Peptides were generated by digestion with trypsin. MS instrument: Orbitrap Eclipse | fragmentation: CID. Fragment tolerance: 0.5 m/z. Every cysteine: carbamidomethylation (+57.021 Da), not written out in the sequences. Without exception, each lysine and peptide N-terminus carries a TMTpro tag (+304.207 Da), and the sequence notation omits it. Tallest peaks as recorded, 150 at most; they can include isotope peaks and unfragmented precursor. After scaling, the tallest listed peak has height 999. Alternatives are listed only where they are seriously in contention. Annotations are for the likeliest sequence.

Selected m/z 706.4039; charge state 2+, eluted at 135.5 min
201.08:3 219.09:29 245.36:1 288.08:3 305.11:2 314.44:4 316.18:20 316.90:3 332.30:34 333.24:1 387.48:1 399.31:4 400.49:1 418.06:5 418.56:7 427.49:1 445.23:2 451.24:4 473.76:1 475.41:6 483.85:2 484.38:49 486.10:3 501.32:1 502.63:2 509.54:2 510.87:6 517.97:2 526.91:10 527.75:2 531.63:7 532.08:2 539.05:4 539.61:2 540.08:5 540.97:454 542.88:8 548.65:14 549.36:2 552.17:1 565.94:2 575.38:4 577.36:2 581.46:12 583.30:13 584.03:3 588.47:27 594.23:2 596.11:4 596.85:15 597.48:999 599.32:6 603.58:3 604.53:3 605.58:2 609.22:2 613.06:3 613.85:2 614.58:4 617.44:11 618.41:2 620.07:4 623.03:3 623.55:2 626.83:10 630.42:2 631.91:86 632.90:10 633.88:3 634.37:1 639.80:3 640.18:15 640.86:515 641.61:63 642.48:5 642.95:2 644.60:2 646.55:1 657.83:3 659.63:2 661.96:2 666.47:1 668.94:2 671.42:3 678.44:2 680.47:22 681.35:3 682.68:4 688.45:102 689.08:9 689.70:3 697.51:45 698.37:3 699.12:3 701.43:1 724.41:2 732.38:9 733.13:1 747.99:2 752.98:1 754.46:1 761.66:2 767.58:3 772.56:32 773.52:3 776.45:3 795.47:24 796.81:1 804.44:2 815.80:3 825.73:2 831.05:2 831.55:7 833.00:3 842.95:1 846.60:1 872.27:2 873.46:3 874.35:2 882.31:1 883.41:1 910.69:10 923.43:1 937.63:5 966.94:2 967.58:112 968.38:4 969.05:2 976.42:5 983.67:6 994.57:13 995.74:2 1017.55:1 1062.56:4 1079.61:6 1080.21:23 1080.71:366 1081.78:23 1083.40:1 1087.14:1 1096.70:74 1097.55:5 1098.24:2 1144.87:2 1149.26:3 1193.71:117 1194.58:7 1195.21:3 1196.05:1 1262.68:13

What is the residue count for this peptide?
It has 10 residues.

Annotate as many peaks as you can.
mz,ion
219.09,y2+
332.30,y3+
484.38,y5-H2O+
680.47,b3+
681.35,b3+ iso1
697.51,p-H2O++
795.47,b4+
967.58,b6+
968.38,b6+ iso1
1080.71,b7+
1081.78,b7+ iso1
1193.71,b8+
1194.58,b8+ iso1

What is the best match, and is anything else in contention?
IYVDDGLISL
Estimated probability: 0.99

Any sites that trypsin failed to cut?
It has none.

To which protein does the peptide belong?
Pyruvate kinase PKM (Pkm, P52480), residues 174 to 183.

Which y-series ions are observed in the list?
y2 and y3.